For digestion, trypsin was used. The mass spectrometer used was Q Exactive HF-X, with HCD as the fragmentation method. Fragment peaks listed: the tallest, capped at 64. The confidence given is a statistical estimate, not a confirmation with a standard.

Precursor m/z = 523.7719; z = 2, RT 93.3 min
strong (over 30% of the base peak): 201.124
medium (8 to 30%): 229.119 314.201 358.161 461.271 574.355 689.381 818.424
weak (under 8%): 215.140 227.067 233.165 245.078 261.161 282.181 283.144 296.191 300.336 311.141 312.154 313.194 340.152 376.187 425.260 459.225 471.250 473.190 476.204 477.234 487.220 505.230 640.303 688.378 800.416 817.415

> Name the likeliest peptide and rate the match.
* DLEDLFYK[Label:2H(4)] [high, 99%]

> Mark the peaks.
a2+ at 201.124; y6+ at 818.424; y2+ at 314.201; b2+ at 229.119; y3+ at 461.271; b3+ at 358.161; y5+ at 689.381; y4+ at 574.355; internal ED at 245.078; y6-H2O+ at 800.416; internal DLF at 376.187; internal EDLF at 505.230; b3-H2O+ at 340.152; internal FY-CO at 283.144; y2-H2O+ at 296.191; internal LF at 261.161; internal ED-H2O at 227.067; b4+ at 473.190; internal FY at 311.141; internal LF-CO at 233.165; internal LEDL at 471.250

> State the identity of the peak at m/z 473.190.
The peak at m/z 473.190 belongs to b4+, i.e. the first 4 residues (DLED), charge 1+.

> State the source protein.
Serine/arginine-rich splicing factor 9 (SRSF9, Q13242), residues 29 to 36.

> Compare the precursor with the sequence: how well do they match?
The expected m/z is 523.7708, making the error +2.2 ppm.

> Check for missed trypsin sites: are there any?
None.